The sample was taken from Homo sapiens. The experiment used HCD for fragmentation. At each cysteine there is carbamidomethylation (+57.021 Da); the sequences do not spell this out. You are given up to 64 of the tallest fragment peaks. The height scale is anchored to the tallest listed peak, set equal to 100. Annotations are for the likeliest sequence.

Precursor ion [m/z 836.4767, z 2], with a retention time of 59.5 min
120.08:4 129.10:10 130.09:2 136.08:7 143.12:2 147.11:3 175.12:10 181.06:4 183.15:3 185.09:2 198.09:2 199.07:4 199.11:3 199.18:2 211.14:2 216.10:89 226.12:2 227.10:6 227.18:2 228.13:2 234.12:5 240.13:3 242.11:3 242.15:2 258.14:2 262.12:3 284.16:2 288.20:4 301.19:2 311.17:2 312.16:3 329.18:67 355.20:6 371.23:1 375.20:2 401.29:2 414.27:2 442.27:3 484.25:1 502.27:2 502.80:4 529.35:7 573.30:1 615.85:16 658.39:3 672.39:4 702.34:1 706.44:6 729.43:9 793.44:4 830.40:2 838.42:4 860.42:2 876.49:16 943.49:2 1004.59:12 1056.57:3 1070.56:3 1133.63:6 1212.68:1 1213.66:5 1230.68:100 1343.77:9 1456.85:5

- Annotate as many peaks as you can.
  175.12 = y(1) +R, 288.20 = y(2) +I, 401.29 = y(3) +L, 529.35 = y(4) +Q, 658.39 = y(5) +E, 729.43 = y(6) +A, 876.49 = y(7) +F, 1004.59 = y(8) +K, 502.80 = y(8)++, 1133.63 = y(9) +E, 1230.68 = y(10) +P, 615.85 = y(10)++, 1343.77 = y(11) +L, 672.39 = y(11)++, 1456.85 = y(12) +L, 216.10 = b(2) +SQ, 329.18 = b(3) +L, 442.27 = b(4) +L, 1212.68 = y(10)-H2O, 1213.66 = y(10)-NH3, 198.09 = b(2)-H2O, 199.07 = b(2)-NH3, 311.17 = b(3)-H2O, 312.16 = b(3)-NH3, 301.19 = a(3), 414.27 = a(4), 183.15 = internal LP-CO, 199.11 = internal PE-CO, 199.18 = internal LL-CO, 211.14 = internal LP, 227.10 = internal PE, 227.18 = internal LL, 240.13 = internal EK-H2O, 242.15 = internal QL, 258.14 = internal EK, 355.20 = internal PEK, 502.27 = internal PEKF, 573.30 = internal PEKFA, 702.34 = internal PEKFAE, 120.08 = imm. F

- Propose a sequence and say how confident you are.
  SQLLPEKFAEQLIR
Chance of being right: 99%

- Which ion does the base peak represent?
  The peak at m/z 1230.68 is assigned to y(10), which represents the last 10 residues (PEKFAEQLIR), charge 1+.

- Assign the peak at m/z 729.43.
  At m/z 729.43 the ion is y(6), which denotes the last 6 residues (AEQLIR), charge 1+.